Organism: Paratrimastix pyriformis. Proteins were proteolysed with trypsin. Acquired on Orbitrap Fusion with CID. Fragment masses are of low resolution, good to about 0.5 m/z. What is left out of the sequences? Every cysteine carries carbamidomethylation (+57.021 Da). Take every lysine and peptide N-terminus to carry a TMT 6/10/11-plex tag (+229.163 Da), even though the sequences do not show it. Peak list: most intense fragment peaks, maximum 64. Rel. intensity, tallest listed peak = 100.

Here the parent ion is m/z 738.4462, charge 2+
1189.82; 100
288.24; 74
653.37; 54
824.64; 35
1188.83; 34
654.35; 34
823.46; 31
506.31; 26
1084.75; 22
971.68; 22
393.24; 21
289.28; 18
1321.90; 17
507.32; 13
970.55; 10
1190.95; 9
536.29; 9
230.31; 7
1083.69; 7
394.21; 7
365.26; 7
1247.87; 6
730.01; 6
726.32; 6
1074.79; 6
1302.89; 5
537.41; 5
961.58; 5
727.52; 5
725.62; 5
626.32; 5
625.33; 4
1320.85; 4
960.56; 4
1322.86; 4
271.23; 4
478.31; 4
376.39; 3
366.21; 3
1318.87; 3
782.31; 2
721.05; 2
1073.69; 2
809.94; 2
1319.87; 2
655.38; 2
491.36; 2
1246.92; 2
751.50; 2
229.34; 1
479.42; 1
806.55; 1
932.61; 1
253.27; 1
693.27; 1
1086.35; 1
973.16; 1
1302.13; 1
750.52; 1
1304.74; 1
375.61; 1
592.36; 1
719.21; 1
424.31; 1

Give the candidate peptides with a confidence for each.
1) YLFPPLIDLR (almost certain)

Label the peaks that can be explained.
ion	m/z
y2	288.24
b3	653.37
b8	1188.83
y7	823.46
b2	506.31
b1	393.24
y8	970.55
y9	1083.69
b1 isotope	394.21
a1	365.26
y6	726.32
a3	625.33
b6	960.56
y2-NH3	271.23
a2	478.31
b7	1073.69

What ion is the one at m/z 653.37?
The peak at m/z 653.37 is assigned to b3, which represents the first 3 residues (YLF), charge 1+.

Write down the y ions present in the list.
y2, y6, y7, y8 and y9.

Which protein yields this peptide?
ZZ-type domain-containing protein (PAPYR_6904, A0ABQ8UJT9), residues 258 to 267.